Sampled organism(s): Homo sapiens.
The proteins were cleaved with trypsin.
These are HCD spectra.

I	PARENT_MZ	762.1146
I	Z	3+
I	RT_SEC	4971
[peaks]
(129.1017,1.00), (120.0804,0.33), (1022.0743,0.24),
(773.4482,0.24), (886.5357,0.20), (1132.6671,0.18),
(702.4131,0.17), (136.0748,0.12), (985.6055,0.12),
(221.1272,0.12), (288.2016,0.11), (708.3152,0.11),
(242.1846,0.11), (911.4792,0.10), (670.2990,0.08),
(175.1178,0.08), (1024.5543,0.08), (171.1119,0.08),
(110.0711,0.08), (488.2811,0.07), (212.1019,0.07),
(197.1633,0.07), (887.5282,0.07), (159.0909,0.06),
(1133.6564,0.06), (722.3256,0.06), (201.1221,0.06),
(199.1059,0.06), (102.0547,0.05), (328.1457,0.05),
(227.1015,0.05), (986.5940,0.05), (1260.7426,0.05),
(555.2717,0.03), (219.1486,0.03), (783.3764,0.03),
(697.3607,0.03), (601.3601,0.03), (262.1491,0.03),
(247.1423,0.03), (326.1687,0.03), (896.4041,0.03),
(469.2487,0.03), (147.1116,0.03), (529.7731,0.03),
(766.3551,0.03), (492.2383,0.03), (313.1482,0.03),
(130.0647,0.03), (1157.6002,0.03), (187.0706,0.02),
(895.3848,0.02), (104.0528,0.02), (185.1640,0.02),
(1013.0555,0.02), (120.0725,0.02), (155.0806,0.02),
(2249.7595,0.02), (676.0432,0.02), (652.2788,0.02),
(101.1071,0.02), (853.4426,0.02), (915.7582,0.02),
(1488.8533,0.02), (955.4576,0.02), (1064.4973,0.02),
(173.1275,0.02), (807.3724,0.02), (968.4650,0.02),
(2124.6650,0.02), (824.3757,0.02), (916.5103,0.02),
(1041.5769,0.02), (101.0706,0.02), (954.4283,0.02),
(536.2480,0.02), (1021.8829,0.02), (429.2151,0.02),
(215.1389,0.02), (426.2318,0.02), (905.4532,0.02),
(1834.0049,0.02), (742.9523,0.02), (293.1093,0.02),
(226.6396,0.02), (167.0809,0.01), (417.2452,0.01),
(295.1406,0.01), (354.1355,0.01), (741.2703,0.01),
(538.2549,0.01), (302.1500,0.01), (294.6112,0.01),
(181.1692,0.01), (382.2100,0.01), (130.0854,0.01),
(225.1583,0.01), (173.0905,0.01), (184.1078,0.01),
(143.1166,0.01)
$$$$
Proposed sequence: KIPNTLEDLKFVLATIAEIR
Estimated confidence: 99%
PTMs: none; Formula: C105H178N26O30; Calculated monoisotopic mass: 2283.3202 Da; Matched intensity: 42%; From protein: Dynein axonemal heavy chain 10 (DNAH10, Q8IVF4); Residues: 1097-1116; Organism: Homo sapiens; Order not shown by the fragments: K1-I2, P3-E7
Peak assignments: 120.08 (Imm-F) | 1022.07 (y18++) | 773.45 (y7) | 886.54 (y8) | 1132.67 (y10) | 702.41 (y6) | 985.61 (y9) | 288.20 (y2) | 242.18 (b2) | 911.48 (b8) | 670.30 (PNTLED internal) | 175.12 (y1) | 1024.55 (b9) | 488.28 (y4) | 102.05 (Imm-E) | 1260.74 (y11) | 555.27 (PNTLE internal) | 601.36 (y5) | 313.15 (PNT internal) | 1013.06 (y18-H2O++) | 101.11 (a1) | 1488.85 (y13) | 426.23 (IPNT internal) | 417.25 (y3) | 295.14 (PNT-H2O internal) | 225.16 (b2-NH3)